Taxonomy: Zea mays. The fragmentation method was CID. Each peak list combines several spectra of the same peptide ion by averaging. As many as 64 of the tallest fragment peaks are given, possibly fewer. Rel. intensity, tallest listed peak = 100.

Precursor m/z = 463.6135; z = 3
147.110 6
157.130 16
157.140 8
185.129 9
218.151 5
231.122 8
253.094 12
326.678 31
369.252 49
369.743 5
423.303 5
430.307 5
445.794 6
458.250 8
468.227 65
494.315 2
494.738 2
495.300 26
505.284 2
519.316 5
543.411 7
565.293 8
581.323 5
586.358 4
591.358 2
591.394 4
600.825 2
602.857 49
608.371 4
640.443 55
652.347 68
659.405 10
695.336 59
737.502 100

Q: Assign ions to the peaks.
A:
y1 +K 147.110
y2 +A 218.151
y4 +VL 430.307
y6 +PI 640.443
y7 +P 737.502
y7^2 369.252
y9^2 +HD 495.300
y11^2 +SK 602.857
y12^2 +L 659.405
b2 +AL 185.129
b6 652.347
b6^2 326.678
b11^2 586.358
b5-H2O 519.316
a2 157.130
int. HD 253.094
int. PIVL 423.303
int. SKHD 468.227
int. PPIVLA 591.394

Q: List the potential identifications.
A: ALSKHDPPIVLAK (almost certain)

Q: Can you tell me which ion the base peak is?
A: The ion y7 gives the peak at m/z 737.502; it corresponds to the last 7 residues (PPIVLAK), charge 1+.

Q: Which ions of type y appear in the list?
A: y1, y2, y4, y6, y7, y9, y11 and y12.

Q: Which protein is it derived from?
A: Protein disulfide-isomerase (PDI, P52588), residues 79 to 91.

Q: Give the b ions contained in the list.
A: b2, b6 and b11.